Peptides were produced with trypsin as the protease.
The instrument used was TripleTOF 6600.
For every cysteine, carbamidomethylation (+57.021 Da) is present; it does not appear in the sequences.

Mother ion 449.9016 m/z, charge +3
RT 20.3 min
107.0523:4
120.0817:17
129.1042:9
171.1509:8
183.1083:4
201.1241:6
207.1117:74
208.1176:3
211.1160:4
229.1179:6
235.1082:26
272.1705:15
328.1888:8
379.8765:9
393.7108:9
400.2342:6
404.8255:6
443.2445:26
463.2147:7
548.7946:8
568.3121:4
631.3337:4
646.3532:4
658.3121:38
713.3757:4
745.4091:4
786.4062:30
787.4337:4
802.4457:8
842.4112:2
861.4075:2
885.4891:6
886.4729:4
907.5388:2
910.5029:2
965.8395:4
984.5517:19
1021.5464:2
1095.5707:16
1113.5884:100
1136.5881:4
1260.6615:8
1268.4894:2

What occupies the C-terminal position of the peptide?
Arginine (R).

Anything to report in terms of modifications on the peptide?
No modification to report.

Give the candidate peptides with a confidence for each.
SFEVVKEEQPR
Estimated confidence: 0.99

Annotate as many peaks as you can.
imm(F) = 120.0817, internal EV-CO = 201.1241, a2 = 207.1117, a2 isotope = 208.1176, internal EV = 229.1179, b2 = 235.1082, y2 = 272.1705, internal EVV = 328.1888, y6^2 = 393.7108, y3 = 400.2342, y7^2 = 443.2445, b4 = 463.2147, y9-NH3^2 = 548.7946, y5 = 658.3121, y6 = 786.4062, y7 = 885.4891, y8 = 984.5517, y9-H2O = 1095.5707, y9 = 1113.5884, y10 = 1260.6615

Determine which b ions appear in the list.
b2 and b4.